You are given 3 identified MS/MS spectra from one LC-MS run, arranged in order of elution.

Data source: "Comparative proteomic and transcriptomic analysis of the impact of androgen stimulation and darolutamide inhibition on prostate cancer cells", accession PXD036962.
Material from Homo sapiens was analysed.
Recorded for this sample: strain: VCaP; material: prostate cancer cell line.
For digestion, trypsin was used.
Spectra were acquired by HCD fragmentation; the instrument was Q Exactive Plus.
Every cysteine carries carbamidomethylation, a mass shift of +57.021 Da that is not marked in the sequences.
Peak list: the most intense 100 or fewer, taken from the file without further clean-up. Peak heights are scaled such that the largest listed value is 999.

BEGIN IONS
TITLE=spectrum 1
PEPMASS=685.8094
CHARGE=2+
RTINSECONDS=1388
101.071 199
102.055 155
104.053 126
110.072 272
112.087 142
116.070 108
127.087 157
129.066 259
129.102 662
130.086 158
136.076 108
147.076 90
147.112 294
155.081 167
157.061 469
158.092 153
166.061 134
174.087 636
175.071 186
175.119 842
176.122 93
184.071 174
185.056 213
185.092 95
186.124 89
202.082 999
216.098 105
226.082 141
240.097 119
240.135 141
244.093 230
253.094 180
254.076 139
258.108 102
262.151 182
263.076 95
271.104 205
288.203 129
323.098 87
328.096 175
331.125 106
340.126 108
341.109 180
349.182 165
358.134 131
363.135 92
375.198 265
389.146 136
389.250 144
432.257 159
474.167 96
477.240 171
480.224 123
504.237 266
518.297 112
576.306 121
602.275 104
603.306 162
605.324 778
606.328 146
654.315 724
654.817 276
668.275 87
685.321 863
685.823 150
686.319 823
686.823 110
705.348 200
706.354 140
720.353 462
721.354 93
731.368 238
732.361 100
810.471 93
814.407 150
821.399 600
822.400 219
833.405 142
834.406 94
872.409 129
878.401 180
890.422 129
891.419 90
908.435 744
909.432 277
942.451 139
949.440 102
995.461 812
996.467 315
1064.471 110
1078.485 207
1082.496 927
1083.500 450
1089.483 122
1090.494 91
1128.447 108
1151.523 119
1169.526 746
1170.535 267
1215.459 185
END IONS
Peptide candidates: {"NSSSSSTDSETLR": 0.99}
Elemental formula: C51H87N17O27 | Share of listed intensity explained: 49% | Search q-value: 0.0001
Assigned peaks:
b2+ 202.082
y10+ 1082.496
y1+ 175.119
y9+ 995.461
y5+ 605.324
y11+ 1169.526
y8+ 908.435
a2+ 174.087
y7+ 821.399
int. SS-H2O 157.061
y6+ 720.353
y10+ iso1 1083.500
y9+ iso1 996.467
y8+ iso1 909.432
y11+ iso1 1170.535
y7+ iso1 822.400
b2-NH3+ 185.056
b3-H2O+ 271.104
int. SS 175.071
b2-H2O+ 184.071
immonium E 102.055
y1-NH3+ 158.092
y5+ iso1 606.328
y3+ 389.250
immonium R-NH3 112.087
b4-H2O+ 358.134
y2+ 288.203
y8-H2O+ 890.422
y11-H2O+ 1151.523
y4+ 518.297
y6+ iso1 721.354
y1+ iso1 176.122
int. SS-CO 147.076
y8-H2O+ iso1 891.419
Likely interfering peptide: ESM(ox)QM(ox)QVEAER/2 at m/z 685.29, with y3+ 375.198, y4+ 504.237, y5+ 603.306, y6+ 731.368, y7+ 878.401

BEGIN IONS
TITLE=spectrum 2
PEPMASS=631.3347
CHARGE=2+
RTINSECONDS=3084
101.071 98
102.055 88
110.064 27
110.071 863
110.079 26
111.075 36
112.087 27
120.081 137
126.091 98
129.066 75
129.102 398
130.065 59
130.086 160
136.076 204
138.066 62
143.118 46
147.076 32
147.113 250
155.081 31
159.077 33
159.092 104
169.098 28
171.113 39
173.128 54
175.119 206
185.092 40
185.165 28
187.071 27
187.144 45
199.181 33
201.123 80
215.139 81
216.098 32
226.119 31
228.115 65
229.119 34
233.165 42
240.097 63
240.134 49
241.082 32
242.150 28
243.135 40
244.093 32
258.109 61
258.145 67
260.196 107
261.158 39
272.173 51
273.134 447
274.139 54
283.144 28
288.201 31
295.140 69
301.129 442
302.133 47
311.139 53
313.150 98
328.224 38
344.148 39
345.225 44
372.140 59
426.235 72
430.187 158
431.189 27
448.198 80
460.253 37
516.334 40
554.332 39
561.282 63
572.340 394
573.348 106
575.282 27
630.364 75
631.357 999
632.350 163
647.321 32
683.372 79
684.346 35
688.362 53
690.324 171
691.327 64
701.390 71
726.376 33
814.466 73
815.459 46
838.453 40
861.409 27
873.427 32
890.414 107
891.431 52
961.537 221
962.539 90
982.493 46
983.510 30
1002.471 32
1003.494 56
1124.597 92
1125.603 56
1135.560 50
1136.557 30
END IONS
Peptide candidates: {"HYFIEPSQLK": 0.99}
Elemental formula: C60H88N14O16 | Share of listed intensity explained: 59% | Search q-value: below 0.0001
Assigned peaks:
immonium H 110.071
a2+ 273.134
b2+ 301.129
y1-H2O+ 129.102
y5+ 572.340
y1+ 147.113
y8+ 961.537
immonium Y 136.076
b5+ 690.324
y1-NH3+ 130.086
b3-H2O+ 430.187
immonium F 120.081
y2+ 260.196
y5+ iso1 573.348
int. PSQ 313.150
immonium Q 101.071
y9+ 1124.597
y8+ iso1 962.539
immonium E 102.055
int. IE-CO 215.139
b3+ 448.198
y6-H2O+ 683.372
y7+ 814.466
int. PSQL 426.235
int. PSQ-H2O 295.140
b5+ iso1 691.327
b4+ 561.282
y9+ iso1 1125.603
a2+ iso1 274.139
int. YF 311.139
b2+ iso1 302.133
int. FI-CO 233.165
int. IE 243.135
int. PS 185.092
y5-H2O+ 554.332
int. FI 261.158
immonium H iso1 111.075
b8+ 1002.471
int. SQ 216.098
int. QL 242.150
int. YF-CO 283.144
b3-H2O+ iso1 431.189

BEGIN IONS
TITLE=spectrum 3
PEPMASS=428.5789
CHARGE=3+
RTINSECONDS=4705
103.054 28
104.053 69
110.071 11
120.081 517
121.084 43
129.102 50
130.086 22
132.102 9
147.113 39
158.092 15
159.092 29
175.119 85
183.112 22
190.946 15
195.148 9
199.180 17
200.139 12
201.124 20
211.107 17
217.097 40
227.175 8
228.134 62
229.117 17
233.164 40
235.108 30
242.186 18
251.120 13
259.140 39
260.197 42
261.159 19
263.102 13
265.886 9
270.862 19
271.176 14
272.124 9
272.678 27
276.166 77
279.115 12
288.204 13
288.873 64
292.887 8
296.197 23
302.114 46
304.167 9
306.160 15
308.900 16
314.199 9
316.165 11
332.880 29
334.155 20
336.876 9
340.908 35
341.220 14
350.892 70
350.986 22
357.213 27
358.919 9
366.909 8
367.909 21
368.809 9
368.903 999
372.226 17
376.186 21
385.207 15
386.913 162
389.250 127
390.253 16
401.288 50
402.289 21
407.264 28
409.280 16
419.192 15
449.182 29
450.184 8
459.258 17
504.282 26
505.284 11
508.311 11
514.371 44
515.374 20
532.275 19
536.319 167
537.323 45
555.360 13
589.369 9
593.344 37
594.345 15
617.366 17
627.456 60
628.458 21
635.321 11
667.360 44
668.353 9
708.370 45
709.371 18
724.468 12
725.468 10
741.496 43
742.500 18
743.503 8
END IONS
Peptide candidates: {"LKDIFMFITR": 0.99}
Elemental formula: C61H98N14O14S | Share of listed intensity explained: 32% | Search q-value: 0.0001
Assigned peaks:
immonium F 120.081
y4+ 536.319
y3+ 389.250
y1+ 175.119
y2+ 276.166
immonium M 104.053
y4+ iso1 537.323
y5+ 667.360
immonium F iso1 121.084
y2-NH3+ 259.140
b3+ 357.213
int. KDIF 504.282
int. DIF 376.186
b2+ 242.186
y3-NH3+ 372.226
b5+ 617.366
y3+ iso1 390.253
y1-NH3+ 158.092
int. KDIF iso1 505.284
a5+ 589.369